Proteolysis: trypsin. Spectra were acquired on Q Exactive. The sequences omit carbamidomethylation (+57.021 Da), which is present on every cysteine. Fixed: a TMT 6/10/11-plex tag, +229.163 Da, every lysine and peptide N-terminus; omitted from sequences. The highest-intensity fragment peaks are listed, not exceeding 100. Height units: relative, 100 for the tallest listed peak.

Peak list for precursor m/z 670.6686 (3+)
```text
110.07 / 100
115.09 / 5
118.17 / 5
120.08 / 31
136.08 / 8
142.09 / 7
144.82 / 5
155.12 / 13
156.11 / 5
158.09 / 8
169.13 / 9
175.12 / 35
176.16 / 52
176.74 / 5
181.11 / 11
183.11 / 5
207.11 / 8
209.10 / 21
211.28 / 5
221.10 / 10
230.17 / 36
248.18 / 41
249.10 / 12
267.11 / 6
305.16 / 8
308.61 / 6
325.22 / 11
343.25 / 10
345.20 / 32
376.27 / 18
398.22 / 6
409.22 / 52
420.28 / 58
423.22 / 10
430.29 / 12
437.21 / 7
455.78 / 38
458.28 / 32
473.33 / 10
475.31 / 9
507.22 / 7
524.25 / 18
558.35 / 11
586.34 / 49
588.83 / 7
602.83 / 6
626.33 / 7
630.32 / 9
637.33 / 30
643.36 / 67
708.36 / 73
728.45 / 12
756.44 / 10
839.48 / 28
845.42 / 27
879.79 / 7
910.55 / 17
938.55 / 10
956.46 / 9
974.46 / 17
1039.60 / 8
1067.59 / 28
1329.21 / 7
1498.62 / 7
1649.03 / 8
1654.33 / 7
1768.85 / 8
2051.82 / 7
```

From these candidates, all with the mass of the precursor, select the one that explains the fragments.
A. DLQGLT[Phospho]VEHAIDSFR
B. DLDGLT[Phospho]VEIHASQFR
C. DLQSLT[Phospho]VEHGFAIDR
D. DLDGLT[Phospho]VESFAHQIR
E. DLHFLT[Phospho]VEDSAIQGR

Answer: A
Ion types: b and y; matched: 13 for A, 4 for B, 4 for C, 4 for D and 3 for E.

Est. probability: 0.99
Ions assigned:
| m/z | ion |
|---|---|
| 175.12 | y1 |
| 409.22 | y3 |
| 524.25 | y4 |
| 637.33 | y5 |
| 708.36 | y6 |
| 845.42 | y7 |
| 423.22 | y7++ |
| 974.46 | y8 |
| 345.20 | b1 |
| 458.28 | b2 |
| 586.34 | b3 |
| 643.36 | b4 |
| 756.44 | b5 |
| 158.09 | y1-NH3 |
| 305.16 | y2-NH3 |
| 507.22 | y4-NH3 |
| 956.46 | y8-H2O |
| 626.33 | b4-NH3 |
| 839.48 | b6-H3PO4 |
| 938.55 | b7-H3PO4 |
| 1067.59 | b8-H3PO4 |
| 602.83 | b9-H3PO4++ |
| 430.29 | a2 |
| 558.35 | a3 |
| 728.45 | a5 |
| 181.11 | int. HA-CO |
| 209.10 | int. HA |
| 249.10 | int. EH-H2O |
| 267.11 | int. EH |
| 437.21 | int. VEHA |
| 110.07 | Imm-H |
| 120.08 | Imm-F |
| 230.17 | tag ion |